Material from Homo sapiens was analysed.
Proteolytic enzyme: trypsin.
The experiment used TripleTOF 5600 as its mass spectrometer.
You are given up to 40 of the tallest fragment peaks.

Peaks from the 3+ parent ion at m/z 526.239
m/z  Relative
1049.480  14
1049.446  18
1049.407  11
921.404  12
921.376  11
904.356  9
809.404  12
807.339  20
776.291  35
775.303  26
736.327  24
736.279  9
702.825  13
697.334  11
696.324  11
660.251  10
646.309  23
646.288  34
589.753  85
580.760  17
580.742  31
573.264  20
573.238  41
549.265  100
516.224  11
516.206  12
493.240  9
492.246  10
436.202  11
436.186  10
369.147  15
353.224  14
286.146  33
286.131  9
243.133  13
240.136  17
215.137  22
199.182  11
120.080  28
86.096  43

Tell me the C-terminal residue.
Lysine (K).

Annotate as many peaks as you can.
y(3) +C[+57.0215]EK (436.186), y(4) +H (573.238), y(6) +AY (807.339), y(7) +N (921.376), y(9) +GA (1049.446), y(10)^2+ +E (589.753), y(11)^2+ +L (646.288), y(12)^2+ +L (702.825), y(7)-NH3 (904.356), y(9)-H2O^2+ (516.224), y(10)-H2O^2+ (580.742), imm L/I (86.096)

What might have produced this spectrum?
GDLLEGANAYHC[+57.0215]EK
Certainty: very high

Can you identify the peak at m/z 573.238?
The peak at m/z 573.238 is y(4): the last 4 residues (HCEK), charge 1+.

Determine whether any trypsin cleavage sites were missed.
There are none.

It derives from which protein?
Ubiquitin carboxyl-terminal hydrolase 9X (USP9X, Q93008), residues 1760 to 1773; it is shared, with other genes numbering 1.

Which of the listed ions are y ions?
y3, y4, y6, y7, y9, y10, y11 and y12.